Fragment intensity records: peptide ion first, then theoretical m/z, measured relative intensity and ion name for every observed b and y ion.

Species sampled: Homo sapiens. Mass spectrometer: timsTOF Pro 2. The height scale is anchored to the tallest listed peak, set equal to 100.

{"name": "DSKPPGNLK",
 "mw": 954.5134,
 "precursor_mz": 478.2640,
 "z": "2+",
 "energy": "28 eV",
 "mz_array": [331.161, 428.214, 431.261, 528.314, 582.288, 625.367, 696.331, 753.462, 809.415],
 "intensity_array": [5, 13, 5, 68, 23, 100, 11, 22, 10],
 "ann": ["b3", "b4", "y4", "y5", "b6", "y6", "b7", "y7", "b8"]}

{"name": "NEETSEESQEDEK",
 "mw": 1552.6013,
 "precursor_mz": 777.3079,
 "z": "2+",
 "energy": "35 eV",
 "mz_array": [244.093, 276.155, 373.135, 391.182, 474.183, 561.215, 648.284, 690.258, 735.316, 819.300, 864.358, 993.401, 1034.391, 1080.433, 1163.433, 1181.480, 1310.523],
 "intensity_array": [98, 100, 86, 66, 86, 52, 41, 41, 80, 20, 71, 46, 18, 68, 43, 21, 41],
 "ann": ["b2", "y2", "b3", "y3", "b4", "b5", "y5", "b6", "y6", "b7", "y7", "y8", "b9", "y9", "b10", "y10", "y11"]}

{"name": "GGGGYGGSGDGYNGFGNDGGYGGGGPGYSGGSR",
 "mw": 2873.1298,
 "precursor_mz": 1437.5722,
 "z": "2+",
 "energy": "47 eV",
 "mz_array": [463.226, 650.253, 765.280, 780.363, 837.385, 1285.556],
 "intensity_array": [100, 67, 47, 35, 96, 22],
 "ann": ["y5", "b9", "b10", "y8", "y9", "y15"]}

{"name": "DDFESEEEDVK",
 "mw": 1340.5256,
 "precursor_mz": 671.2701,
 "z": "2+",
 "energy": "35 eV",
 "mz_array": [231.061, 246.181, 361.208, 378.130, 490.251, 507.172, 594.204, 619.293, 723.247, 748.336, 835.368, 964.411, 1111.479],
 "intensity_array": [26, 28, 19, 50, 19, 16, 22, 36, 29, 22, 100, 17, 26],
 "ann": ["b2", "y2", "y3", "b3", "y4", "b4", "b5", "y5", "b6", "y6", "y7", "y8", "y9"]}

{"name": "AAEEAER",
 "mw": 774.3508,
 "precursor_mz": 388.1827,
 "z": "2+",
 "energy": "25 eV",
 "mz_array": [375.199, 401.167, 504.241, 633.284, 704.321],
 "intensity_array": [71, 33, 100, 15, 20],
 "ann": ["y3", "b4", "y4", "y5", "y6"]}

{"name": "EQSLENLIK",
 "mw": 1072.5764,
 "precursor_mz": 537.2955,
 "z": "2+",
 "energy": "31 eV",
 "mz_array": [258.108, 260.197, 345.140, 373.281, 487.324, 616.366, 701.310, 729.451, 814.394, 816.483, 944.541],
 "intensity_array": [13, 37, 12, 31, 29, 51, 16, 32, 7, 100, 3],
 "ann": ["b2", "y2", "b3", "y3", "y4", "y5", "b6", "y6", "b7", "y7", "y8"]}

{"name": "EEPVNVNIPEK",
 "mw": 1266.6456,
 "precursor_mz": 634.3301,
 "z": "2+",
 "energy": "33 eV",
 "mz_array": [259.092, 276.155, 356.145, 373.208, 455.214, 486.292, 569.257, 600.335, 668.325, 699.404, 813.446, 895.452, 912.515, 1009.568],
 "intensity_array": [16, 16, 35, 100, 14, 41, 17, 17, 27, 97, 83, 15, 44, 62],
 "ann": ["b2", "y2", "b3", "y3", "b4", "y4", "b5", "y5", "b6", "y6", "y7", "b8", "y8", "y9"]}

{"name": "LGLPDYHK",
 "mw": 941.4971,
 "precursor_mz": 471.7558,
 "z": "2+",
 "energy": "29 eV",
 "mz_array": [284.172, 447.235, 659.315, 772.399, 796.399],
 "intensity_array": [100, 71, 73, 39, 46],
 "ann": ["y2", "y3", "y5", "y6", "b7"]}

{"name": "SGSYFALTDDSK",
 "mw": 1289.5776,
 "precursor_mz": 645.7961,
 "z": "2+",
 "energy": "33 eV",
 "mz_array": [232.093, 234.145, 349.172, 395.156, 464.199, 542.225, 565.246, 613.262, 678.330, 726.346, 749.368, 896.436, 1059.499, 1146.531],
 "intensity_array": [29, 10, 11, 15, 22, 7, 30, 15, 32, 3, 100, 25, 3, 8],
 "ann": ["b3", "y2", "y3", "b4", "y4", "b5", "y5", "b6", "y6", "b7", "y7", "y8", "y9", "y10"]}

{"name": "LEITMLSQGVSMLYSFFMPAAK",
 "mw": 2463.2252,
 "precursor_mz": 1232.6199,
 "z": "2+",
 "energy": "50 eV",
 "mz_array": [243.134, 289.187, 356.218, 386.240, 457.266, 517.280, 588.306, 664.349, 701.390, 788.422, 811.417, 898.449, 916.481, 973.502, 1061.512, 1072.571, 1159.603, 1174.597, 1392.669, 1403.727],
 "intensity_array": [22, 16, 29, 100, 29, 27, 54, 36, 33, 30, 17, 31, 28, 26, 7, 7, 10, 27, 34, 7],
 "ann": ["b2", "y3", "b3", "y4", "b4", "y5", "b5", "y6", "b6", "b7", "y7", "y8", "b8", "b9", "y9", "b10", "b11", "y10", "y12", "b13"]}

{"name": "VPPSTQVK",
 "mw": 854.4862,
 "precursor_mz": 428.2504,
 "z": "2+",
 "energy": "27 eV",
 "mz_array": [246.181, 374.240, 475.287, 482.261, 562.320, 610.320, 659.372, 709.388, 756.425],
 "intensity_array": [14, 10, 12, 8, 18, 9, 100, 6, 14],
 "ann": ["y2", "y3", "y4", "b5", "y5", "b6", "y6", "b7", "y7"]}